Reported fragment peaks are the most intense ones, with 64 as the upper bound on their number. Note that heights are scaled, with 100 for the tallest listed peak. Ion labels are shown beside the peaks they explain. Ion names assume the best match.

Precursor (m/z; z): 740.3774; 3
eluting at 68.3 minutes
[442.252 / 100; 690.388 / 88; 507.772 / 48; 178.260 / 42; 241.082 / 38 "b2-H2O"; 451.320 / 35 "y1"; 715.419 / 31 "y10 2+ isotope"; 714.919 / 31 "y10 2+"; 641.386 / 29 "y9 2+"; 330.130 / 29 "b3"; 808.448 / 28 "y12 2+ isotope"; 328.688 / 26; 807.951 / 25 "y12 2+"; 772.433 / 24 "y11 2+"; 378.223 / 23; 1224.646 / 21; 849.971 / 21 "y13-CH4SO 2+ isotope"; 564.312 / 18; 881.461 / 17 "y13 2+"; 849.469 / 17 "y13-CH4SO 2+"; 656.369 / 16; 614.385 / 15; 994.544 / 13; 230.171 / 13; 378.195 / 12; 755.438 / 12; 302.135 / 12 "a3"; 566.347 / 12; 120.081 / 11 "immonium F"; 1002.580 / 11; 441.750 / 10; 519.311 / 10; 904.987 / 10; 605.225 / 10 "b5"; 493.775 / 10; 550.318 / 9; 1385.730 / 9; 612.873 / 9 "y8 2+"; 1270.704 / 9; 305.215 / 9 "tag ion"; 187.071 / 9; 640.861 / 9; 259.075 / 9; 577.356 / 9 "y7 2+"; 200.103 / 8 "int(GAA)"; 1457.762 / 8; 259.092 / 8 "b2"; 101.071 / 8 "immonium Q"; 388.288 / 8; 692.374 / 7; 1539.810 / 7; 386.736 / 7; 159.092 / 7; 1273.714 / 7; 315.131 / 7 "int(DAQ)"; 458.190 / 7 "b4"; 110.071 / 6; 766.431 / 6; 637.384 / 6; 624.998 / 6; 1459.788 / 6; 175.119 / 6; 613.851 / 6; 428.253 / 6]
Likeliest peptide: [Acetyl]-TDAQM[Oxidation]ADFGAAAQYLRK[TMTpro]
Confidence: 99%
Alternatives: none
PTMs: acetylation on the N-terminus, oxidation on M5 and a TMTpro tag on K17 | Elemental formula: C90[13C]7H152N24[15N]2O31S | Error: +4.1 ppm | Matched intensity: 39% | Backbone bonds with an ion: 10 of 16 | Protein: Myosin-6 (Myh6, Q02566) | Measured neutral mass: 2218.110 Da

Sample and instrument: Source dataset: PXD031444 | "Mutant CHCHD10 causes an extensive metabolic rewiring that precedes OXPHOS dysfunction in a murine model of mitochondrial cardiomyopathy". This sample is of Mus musculus origin. Conditions of this sample: material: heart. Enzyme: trypsin. Spectra from Orbitrap Fusion Lumos, fragmentation method HCD.